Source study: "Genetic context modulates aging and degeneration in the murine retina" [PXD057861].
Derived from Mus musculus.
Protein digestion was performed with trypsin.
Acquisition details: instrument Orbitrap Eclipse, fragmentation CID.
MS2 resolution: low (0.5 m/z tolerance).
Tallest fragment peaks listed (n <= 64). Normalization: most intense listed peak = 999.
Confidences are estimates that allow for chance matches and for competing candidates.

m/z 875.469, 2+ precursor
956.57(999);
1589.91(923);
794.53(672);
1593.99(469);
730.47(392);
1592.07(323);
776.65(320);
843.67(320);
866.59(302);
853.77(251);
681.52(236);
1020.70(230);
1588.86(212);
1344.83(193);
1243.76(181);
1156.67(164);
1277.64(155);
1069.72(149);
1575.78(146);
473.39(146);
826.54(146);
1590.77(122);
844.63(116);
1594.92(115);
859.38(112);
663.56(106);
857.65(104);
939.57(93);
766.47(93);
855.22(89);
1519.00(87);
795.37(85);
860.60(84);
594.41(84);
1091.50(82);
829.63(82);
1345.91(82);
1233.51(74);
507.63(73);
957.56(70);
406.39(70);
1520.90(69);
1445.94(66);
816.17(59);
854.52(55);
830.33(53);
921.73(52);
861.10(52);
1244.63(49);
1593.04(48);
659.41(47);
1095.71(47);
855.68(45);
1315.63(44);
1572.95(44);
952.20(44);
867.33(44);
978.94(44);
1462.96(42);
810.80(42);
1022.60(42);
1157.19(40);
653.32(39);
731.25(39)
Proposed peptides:
1. [TMTpro]-TTSSIPEAGEGQIR (99%)
Mods: a TMTpro tag on the N-terminus
Formula: C67[13C]7H125N19[15N]2O27
Theoretical neutral mass: 1748.9229 Da
Matched intensity: 56%
Protein's organism: Mus musculus
Precursor neutral mass: 1748.923 Da
Peptide ends: one end was not made by the enzyme
Fragment annotation: b1 406.39; y4 473.39; b2 507.63; b3 594.41; a4 653.32; y6 659.41; b4-H2O 663.56; b4 681.52; y7 730.47; a5 766.47; b5-H2O 776.65; b5 794.53; b5 M+1 795.37; y8 859.38; parent-H2O 2+ 866.59; y9-NH3 939.57; y9 956.57; y9 M+1 957.56; b7 1020.70; y10 1069.72; b8 1091.50; y11 1156.67; y12 1243.76; y12 M+1 1244.63; b10 1277.64; y13 1344.83; y13 M+1 1345.91; b12-NH3 1445.94; b12 1462.96; b13 1575.78